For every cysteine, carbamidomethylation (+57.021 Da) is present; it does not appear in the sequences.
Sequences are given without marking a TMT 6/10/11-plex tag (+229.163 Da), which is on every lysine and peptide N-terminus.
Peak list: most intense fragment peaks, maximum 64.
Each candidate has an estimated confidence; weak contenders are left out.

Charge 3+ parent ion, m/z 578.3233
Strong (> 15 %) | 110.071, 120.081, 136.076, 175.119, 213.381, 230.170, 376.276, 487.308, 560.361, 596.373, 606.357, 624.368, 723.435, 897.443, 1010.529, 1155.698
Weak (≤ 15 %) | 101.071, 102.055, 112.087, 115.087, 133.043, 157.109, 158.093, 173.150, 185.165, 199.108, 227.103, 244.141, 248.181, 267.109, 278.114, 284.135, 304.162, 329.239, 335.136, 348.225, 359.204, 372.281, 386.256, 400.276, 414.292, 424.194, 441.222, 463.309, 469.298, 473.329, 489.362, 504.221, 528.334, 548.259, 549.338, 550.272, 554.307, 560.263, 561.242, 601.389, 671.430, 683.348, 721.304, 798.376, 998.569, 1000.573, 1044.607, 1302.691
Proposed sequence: GISHVIVDEIHER
Confidence: 99%
Mods: only the fixed ones; Calculated monoisotopic mass: 1731.9471 Da; Share of listed intensity explained: 60%; Backbone bonds with an ion: 11 of 12; Organism: Homo sapiens; Measured neutral mass: 1731.948 Da; Residues the ladder does not order: G1-I2
Fragment ions: 624.368 [b4] | 110.071 [imm(H)] | 230.170 [tag ion] | 596.373 [a4] | 487.308 [b3] | 175.119 [y1] | 897.443 [y7] | 1010.529 [y8] | 606.357 [b4-H2O] | 723.435 [b5] | 798.376 [y6] | 400.276 [b2] | 683.348 [y5] | 112.087 [imm(R-NH3)] | 469.298 [b3-H2O] | 554.307 [y4] | 158.093 [y1-NH3] | 424.194 [y3-NH3] | 304.162 [y2] | 441.222 [y3] | 372.281 [a2] | 102.055 [imm(E)] | 267.109 [HE internal] | 157.109 [y1-H2O]

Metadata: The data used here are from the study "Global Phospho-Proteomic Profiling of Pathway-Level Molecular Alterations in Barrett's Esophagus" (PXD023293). In terms of species, the sample is from Homo sapiens. Biopsies lysed in 8 M urea, homogenized, reduced/alkylated, trypsin digested, TMT-11plex labelled and pooled; offline reverse-phase fractionation (discovery cohort); TiO2 phosphopeptide enrichment; Easy nLC 1200 nanoflow LC on Q Exactive HF-X, HCD; MaxQuant search. Sample conditions: material: esophageal biopsy; multiplexed: Barrett's esophagus, paired adjacent normal and non-Barrett's control biopsies. The enzyme used for digestion was trypsin. The instrument in this experiment was Q Exactive HF-X. Note that fragments of known charge are reported as if singly charged.